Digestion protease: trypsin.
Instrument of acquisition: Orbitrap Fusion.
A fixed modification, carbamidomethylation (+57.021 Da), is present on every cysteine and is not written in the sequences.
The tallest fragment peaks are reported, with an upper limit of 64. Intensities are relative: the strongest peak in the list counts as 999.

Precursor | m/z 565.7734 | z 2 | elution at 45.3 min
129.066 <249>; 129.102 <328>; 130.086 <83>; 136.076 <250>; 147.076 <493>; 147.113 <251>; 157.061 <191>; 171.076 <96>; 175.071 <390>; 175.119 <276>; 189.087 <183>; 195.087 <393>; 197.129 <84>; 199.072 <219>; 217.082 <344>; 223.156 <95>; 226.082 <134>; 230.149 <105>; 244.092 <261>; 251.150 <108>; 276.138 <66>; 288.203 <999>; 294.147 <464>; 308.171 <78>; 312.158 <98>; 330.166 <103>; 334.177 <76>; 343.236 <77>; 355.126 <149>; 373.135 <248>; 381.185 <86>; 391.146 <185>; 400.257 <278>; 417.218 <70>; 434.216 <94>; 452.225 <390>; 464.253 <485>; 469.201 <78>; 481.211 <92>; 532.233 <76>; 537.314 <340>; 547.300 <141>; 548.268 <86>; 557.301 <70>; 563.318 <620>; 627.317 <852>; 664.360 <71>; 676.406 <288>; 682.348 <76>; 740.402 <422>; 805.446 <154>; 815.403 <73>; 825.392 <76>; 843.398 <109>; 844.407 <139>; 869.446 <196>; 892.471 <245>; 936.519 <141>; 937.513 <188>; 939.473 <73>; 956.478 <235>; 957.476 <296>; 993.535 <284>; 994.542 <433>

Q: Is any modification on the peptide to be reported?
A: Yes, it carries oxidation on M9.

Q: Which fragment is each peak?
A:
ion	m/z
y1+ +K	147.113
y2+ +M(ox)	294.147
y4+ +GL	464.253
y5+ +Y	627.317
y6+ +I	740.402
y7+ +E	869.446
y8+ +S	956.478
b2+ +SS	175.071
b4+ +SE	391.146
y1-H2O+	129.102
y1-NH3+	130.086
y2-CH4SO+	230.149
y2-H2O+	276.138
y3-CH4SO+	343.236
y4-CH4SO+	400.257
y5-CH4SO+	563.318
y6-CH4SO+	676.406
y7-CH4SO+	805.446
b2-H2O+	157.061
b3-H2O+	244.092
b4-H2O+	373.135
a2+	147.076
internal SEI-H2O	312.158
internal SEI	330.166
internal IYG	334.177
internal YGLM(ox)	481.211
imm(Y)	136.076

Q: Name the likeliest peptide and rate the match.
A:
* SSSEIYGLM(ox)K 99%

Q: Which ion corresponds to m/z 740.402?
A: That's y6+ at m/z 740.402, in other words the last 6 residues (IYGLMK), charge 1+.

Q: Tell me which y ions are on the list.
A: y1, y2, y4, y5, y6, y7 and y8.